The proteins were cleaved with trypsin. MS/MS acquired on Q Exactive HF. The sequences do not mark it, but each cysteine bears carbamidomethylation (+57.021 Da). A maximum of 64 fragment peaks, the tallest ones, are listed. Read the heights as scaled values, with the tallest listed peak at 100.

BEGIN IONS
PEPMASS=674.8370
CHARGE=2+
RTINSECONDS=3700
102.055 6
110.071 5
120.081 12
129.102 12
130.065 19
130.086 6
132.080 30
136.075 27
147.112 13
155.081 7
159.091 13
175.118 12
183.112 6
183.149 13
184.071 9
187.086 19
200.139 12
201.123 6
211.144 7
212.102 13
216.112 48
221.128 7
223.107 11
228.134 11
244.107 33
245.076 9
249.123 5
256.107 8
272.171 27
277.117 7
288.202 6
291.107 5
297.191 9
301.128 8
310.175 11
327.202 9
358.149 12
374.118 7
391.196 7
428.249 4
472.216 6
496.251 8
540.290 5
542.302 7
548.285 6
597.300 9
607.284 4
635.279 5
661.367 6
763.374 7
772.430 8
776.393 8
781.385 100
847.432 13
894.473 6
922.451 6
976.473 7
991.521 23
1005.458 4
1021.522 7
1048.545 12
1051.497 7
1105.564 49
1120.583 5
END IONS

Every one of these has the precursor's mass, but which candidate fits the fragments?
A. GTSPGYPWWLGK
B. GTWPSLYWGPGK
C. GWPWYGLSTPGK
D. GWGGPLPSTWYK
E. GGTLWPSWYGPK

D fits best. b and y ions that find a matching peak: 1 for A, 1 for B, 3 for C, 13 for D and 1 for E.

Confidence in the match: 0.99
Fragment matches:
m/z 129.102: y(1)-H2O
m/z 130.086: y(1)-NH3
m/z 136.075: imm Y
m/z 147.112: y(1)
m/z 155.081: int(GP)
m/z 159.091: imm W
m/z 183.149: int(PL-CO)
m/z 211.144: int(PL)
m/z 212.102: int(GGP)
m/z 216.112: a(2)
m/z 244.107: b(2)
m/z 301.128: b(3)
m/z 310.175: y(2)
m/z 358.149: b(4)
m/z 391.196: y(6)++
m/z 472.216: int(PSTW)
m/z 496.251: y(3)
m/z 597.300: y(4)
m/z 635.279: int(PSTWY)
m/z 763.374: y(6)-H2O
m/z 781.385: y(6)
m/z 894.473: y(7)
m/z 991.521: y(8)
m/z 1048.545: y(9)
m/z 1105.564: y(10)